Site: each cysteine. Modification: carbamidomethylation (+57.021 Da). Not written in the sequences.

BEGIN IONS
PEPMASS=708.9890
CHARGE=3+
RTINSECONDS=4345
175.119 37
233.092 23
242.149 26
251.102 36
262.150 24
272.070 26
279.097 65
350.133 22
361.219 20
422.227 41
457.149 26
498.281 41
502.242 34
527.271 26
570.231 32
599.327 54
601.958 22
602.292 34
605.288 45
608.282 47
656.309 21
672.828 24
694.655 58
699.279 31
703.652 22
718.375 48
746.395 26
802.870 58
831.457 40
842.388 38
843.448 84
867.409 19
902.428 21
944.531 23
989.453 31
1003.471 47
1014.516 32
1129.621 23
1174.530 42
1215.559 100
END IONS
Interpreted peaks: 175.119: y1 +R; 262.150: y2 +S; 361.219: y3 +V; 498.281: y4 +H; 599.327: y5 +T; 746.395: y6 +F; 843.448: y7 +P; 422.227: y7^2; 1003.471: y8 +C; 502.242: y8^2; 1215.559: y10 +PD; 608.282: y10^2; 802.870: y13^2 +CTK; 902.428: y15^2 +AK; 601.958: y15^3; 989.453: b8-18; 602.292: y15^3 M+1
Plausible peptides: {"[Carbamyl]-YDAKCTKPDCPFTHVSR": "99%"}
Modifications: carbamylation on the N-terminus
Molecular formula: C90H137N27O29S2
Calculated mass: 2123.9517 Da
Matched intensity: 49%
Cleavages seen: 11 of 16
Neutral mass: 2123.945 Da

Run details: Organism of origin: Homo sapiens. Experimental condition: strain: LoVo. Protease: trypsin. Fragmentation used: HCD.